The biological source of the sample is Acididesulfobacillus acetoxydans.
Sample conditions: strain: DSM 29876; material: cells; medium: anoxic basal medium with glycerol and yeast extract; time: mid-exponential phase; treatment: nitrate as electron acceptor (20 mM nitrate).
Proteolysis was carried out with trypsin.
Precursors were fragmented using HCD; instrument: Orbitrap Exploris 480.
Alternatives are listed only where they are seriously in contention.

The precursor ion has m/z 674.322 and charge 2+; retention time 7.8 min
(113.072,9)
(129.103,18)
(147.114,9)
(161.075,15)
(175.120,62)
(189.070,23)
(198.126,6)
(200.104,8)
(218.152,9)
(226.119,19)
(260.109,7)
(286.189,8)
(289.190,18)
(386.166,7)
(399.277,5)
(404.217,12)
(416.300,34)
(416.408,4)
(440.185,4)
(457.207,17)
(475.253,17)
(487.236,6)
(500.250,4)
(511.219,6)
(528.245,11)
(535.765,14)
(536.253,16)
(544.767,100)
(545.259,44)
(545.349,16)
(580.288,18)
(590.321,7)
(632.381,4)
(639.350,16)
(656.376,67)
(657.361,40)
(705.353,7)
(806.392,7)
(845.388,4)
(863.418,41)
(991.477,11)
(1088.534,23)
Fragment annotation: 147.114: y1; 218.152: y2; 289.190: y3; 590.321: y6; 705.353: y7; 806.392: y8; 863.418: y9; 991.477: y10; 1088.534: y11; 544.767: y11^2; 580.288: y12^2; 189.070: b2; 260.109: b3; 129.103: y1-H2O; 487.236: y10-H2O^2; 535.765: y11-H2O^2; 536.253: y11-NH3^2; 161.075: a2; 198.126: internal PQ-CO; 226.119: internal PQ
First choice: GMAPQGTDTAEAAK, probability 0.99
Modifications: none | Chemical formula: C54H90N16O22S | Bond coverage: 10 of 13 | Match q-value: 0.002 | Protein match: Pyruvate ferredoxin/flavodoxin oxidoreductase protein (DEACI_0623, A0A8S0XV34) | Order taken from the database: G1-M2, T9-E11